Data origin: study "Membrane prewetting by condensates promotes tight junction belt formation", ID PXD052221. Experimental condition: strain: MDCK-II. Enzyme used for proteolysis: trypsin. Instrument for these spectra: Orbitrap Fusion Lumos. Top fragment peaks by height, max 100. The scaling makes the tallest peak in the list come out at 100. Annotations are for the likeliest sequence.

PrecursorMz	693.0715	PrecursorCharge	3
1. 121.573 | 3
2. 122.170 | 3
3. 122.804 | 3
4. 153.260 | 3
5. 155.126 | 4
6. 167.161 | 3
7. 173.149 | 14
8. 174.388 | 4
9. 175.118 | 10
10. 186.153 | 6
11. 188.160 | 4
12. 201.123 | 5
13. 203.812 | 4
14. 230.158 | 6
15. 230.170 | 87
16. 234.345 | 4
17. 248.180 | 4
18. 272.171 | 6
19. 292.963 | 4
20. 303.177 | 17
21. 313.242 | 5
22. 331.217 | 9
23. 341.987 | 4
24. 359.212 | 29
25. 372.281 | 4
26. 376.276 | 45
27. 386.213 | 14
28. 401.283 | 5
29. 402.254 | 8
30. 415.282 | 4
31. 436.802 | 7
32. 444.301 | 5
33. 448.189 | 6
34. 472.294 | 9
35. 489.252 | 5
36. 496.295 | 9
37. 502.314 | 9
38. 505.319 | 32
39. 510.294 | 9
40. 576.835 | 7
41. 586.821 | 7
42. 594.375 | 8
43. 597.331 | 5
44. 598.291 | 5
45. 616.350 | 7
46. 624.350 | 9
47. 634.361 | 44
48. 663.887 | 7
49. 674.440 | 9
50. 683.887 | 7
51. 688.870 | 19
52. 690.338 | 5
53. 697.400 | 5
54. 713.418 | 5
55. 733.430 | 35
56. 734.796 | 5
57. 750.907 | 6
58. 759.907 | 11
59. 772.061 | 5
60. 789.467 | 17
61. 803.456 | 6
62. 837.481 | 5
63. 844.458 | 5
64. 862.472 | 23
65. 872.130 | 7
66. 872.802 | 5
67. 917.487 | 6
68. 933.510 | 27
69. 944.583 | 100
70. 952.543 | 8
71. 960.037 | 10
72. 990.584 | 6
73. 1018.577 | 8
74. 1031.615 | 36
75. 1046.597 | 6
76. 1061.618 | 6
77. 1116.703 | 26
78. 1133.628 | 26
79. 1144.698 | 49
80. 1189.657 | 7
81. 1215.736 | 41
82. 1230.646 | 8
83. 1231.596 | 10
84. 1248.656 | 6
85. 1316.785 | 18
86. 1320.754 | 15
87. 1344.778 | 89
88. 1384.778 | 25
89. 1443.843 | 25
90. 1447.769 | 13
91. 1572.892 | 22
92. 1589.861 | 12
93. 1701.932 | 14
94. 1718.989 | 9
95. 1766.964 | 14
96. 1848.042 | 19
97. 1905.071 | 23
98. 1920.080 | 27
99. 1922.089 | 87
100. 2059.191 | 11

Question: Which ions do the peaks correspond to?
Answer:
* 376.276 = y1
* 505.319 = y2
* 634.361 = y3
* 733.430 = y4
* 862.472 = y5
* 933.510 = y6
* 1046.597 = y7
* 1133.628 = y8
* 1248.656 = y9
* 803.456 = y10++
* 1718.989 = y11
* 359.212 = b1
* 472.294 = b2
* 415.282 = b3++
* 944.583 = b4
* 1031.615 = b5
* 1144.698 = b6
* 1215.736 = b7
* 1344.778 = b8
* 1443.843 = b9
* 1572.892 = b10
* 1701.932 = b11
* 616.350 = y3-H2O
* 844.458 = y5-H2O
* 1230.646 = y9-H2O
* 663.887 = b8-H2O++
* 713.418 = b9-H2O++
* 331.217 = a1
* 444.301 = a2
* 1116.703 = a6
* 1316.785 = a8
* 201.123 = int. SL
* 230.170 = cleaved tag

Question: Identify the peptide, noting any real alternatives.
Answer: [TMT6plex]-EIK[TMT6plex]DSLAEVEEK[TMT6plex]
Confidence: 99%
Alternative assignments: none found

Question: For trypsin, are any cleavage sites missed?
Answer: 1, on the C-terminal side of K3.

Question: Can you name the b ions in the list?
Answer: b1, b2, b3, b4, b5, b6, b7, b8, b9, b10 and b11.

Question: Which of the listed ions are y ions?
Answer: y1, y2, y3, y4, y5, y6, y7, y8, y9, y10 and y11.

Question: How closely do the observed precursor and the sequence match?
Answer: The m/z should be 693.0714 in theory, so the error is +0.2 ppm.